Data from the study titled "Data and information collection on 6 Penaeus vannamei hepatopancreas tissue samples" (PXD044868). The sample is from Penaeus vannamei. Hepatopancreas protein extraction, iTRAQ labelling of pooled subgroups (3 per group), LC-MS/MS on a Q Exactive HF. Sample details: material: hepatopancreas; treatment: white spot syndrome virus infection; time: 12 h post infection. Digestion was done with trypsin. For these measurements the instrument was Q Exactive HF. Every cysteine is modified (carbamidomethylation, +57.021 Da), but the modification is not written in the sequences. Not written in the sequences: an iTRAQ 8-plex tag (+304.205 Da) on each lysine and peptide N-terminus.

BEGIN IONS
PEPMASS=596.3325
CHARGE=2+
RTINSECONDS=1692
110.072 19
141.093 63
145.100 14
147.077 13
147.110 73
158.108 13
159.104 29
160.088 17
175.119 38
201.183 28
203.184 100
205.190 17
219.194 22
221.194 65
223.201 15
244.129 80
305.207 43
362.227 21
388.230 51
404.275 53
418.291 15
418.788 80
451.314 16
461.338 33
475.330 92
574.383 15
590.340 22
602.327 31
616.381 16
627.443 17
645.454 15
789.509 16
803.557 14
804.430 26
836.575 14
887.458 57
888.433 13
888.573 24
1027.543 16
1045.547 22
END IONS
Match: VAVDDVNR
ID confidence: low, 40%
Identified fragments:
  175.12 y1
  388.23 y3
  404.28 b1
  574.38 b3
  804.43 b5